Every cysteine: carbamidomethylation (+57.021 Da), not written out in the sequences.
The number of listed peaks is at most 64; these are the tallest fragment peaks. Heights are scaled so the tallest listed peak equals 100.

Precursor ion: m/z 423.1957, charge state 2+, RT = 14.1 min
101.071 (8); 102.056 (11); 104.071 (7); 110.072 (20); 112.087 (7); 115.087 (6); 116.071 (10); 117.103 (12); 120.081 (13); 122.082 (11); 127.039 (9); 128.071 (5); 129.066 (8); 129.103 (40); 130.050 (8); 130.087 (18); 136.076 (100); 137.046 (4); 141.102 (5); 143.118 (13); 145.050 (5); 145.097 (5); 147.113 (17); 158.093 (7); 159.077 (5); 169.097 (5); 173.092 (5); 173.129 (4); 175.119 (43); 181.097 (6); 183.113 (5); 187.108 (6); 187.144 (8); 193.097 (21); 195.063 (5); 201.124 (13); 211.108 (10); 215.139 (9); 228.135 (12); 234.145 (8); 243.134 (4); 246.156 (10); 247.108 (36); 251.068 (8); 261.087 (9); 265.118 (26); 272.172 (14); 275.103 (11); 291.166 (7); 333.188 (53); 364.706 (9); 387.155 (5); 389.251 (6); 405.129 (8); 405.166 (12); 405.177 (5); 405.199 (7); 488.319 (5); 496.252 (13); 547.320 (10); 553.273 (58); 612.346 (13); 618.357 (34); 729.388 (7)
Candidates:
#1 EYGYSAR	0.99
Calculated mass: 844.3715 Da; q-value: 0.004; Protein's organism: Saccharomyces cerevisiae; Order taken from the database: E1-Y2
Interpreted peaks: 175.119: y(1) +R, 246.156: y(2) +A, 333.188: y(3) +S, 496.252: y(4) +Y, 553.273: y(5) +G, 158.093: y(1)-NH3, 275.103: b(2)-H2O, 102.056: a(1), 265.118: a(2), 112.087: R-NH3 immonium, 136.076: Y immonium

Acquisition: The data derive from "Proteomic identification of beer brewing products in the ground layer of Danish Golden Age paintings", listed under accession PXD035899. Enzyme used for proteolysis: trypsin. Instrument used: Q Exactive HF. Fragmentation used: HCD.